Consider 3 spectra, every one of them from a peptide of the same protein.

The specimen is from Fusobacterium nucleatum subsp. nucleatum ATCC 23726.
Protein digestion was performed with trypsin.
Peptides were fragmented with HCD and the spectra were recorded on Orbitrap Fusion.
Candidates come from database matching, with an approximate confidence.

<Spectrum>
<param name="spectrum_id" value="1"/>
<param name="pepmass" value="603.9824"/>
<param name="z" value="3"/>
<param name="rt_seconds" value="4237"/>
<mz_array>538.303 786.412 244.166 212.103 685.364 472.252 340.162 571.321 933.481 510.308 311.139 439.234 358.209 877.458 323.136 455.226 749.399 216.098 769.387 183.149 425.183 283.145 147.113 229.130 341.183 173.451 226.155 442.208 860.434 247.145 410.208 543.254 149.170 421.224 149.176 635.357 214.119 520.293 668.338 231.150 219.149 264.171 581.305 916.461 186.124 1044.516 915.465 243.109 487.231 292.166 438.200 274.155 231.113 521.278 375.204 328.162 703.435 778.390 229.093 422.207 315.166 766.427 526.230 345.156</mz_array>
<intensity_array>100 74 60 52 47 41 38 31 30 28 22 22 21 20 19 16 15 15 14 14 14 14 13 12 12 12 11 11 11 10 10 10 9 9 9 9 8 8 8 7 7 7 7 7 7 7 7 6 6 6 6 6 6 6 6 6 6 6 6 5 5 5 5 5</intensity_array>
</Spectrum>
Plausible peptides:
1. KYFVPNQFTNVNNPK | 0.99
Peak labels:
147.113  y1
186.124  int. NV-28
212.103  int. PN
214.119  int. NV
216.098  int. TN
219.149  int. FV-28
226.155  y2-18
229.093  int. NN
243.109  int. NQ
244.166  y2
247.145  int. FV
264.171  a2
274.155  b2-18
283.145  int. YF-28
292.166  b2
311.139  int. YF
315.166  int. TNV
328.162  int. NVN
340.162  int. PNQ
341.183  y3-17
358.209  y3
375.204  b6^2
410.208  int. YFV
421.224  b3-18
422.207  b3-17
439.234  b3
442.208  int. NVNN
455.226  y4-17
472.252  y4
487.231  int. PNQF
510.308  a4
520.293  b4-18
521.278  b4-17
538.303  b4
571.321  y5
635.357  b5
668.338  y6-17
685.364  y6
749.399  b6
769.387  y7-17
786.412  y7
860.434  b7-17
877.458  b7
915.465  y8-18
916.461  y8-17
933.481  y8
1044.516  y9-17

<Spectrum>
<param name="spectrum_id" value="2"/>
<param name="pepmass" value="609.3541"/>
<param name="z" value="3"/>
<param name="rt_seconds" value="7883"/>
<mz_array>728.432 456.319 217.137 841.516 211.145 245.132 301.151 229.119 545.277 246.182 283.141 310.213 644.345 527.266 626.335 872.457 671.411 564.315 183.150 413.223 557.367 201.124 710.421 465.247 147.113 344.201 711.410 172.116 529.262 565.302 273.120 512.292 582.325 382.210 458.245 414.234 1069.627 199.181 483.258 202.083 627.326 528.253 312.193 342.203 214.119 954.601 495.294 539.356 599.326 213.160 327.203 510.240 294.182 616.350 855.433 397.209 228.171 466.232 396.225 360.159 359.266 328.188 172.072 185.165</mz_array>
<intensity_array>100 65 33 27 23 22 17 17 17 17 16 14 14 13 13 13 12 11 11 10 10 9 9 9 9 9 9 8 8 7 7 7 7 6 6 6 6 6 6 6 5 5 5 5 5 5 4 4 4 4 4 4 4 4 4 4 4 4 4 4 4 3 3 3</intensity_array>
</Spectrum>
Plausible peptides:
1. MLVNSVIDLIGNTPLVK | 0.99
Peak labels:
147.113  y1
172.072  int. GN
183.150  int. PL-28
185.165  int. LV-28
201.124  int. ID-28
202.083  int. NS
211.145  int. PL
213.160  int. LV
214.119  int. VN
217.137  a2
228.171  y2-18
229.119  int. ID
245.132  b2
246.182  y2
273.120  int. GNT
283.141  int. VNS-18
294.182  int. TPL-18
301.151  int. VNS
310.213  int. PLV
312.193  int. TPL
327.203  y6-18^2
328.188  int. VID
342.203  int. IDL
344.201  b3
359.266  y3
414.234  int. LVNS
456.319  y4
458.245  b4
527.266  b5-18
528.253  b5-17
539.356  y5-18
545.277  b5
557.367  y5
616.350  a6
626.335  b6-18
644.345  b6
671.411  y6
710.421  y7-18
711.410  y7-17
728.432  y7
841.516  y8
855.433  b8-17
872.457  b8
954.601  y9
1069.627  y10

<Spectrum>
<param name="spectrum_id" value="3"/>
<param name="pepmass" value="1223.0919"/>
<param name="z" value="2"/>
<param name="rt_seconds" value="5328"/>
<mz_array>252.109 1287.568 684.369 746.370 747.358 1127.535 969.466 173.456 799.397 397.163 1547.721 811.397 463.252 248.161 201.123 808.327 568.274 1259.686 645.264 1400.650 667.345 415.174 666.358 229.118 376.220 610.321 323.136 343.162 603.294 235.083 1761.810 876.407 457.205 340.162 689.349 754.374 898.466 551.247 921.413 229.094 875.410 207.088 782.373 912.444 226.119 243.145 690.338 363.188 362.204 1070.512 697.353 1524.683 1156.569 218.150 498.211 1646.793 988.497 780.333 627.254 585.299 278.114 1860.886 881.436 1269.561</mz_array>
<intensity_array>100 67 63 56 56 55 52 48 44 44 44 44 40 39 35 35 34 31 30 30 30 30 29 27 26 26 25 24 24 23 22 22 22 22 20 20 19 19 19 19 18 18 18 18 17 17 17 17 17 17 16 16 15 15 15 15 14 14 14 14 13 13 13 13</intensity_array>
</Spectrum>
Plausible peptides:
1. DLNNKVDVFIC(+57.02)GTGTGGSFSGTAK | 0.99
Peak labels:
201.123  a2
218.150  y2
229.094  int. NN
229.118  b2
243.145  int. NK
343.162  b3
376.220  y4
457.205  b4
463.252  y5
568.274  b5-17
585.299  b5
610.321  y6
666.358  b6-18
667.345  b6-17
684.369  b6
697.353  y7
754.374  y8
782.373  b7-17
799.397  b7
811.397  y9
881.436  b8-17
898.466  b8
912.444  y10
969.466  y11
1070.512  y12
1127.535  y13
1156.569  y23-18^2
1269.561  y14-18
1287.568  y14
1400.650  y15
1547.721  y16
1646.793  y17
1761.810  y18
1860.886  y19
Looks chimeric with: HNYTEYLGDESFLEGPTENTK/2 at m/z 1222.55, with y2 248.161, b2 252.109, y3 362.204, b3 415.174, b5 645.264, y6 689.349, y7 746.370, b6 808.327, y8 875.410, b7 921.413, y9 988.497

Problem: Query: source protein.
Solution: cysteine synthase (cysK, D5RBE8).

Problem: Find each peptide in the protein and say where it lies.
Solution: MLVNSVIDLIGNTPLVK (1-17), KYFVPNQFTNVNNPK (136-150), DLNNKVDVFICGTGTGGSFSGTAK (163-186).

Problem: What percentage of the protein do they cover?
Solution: 56 out of 306 residues (18%).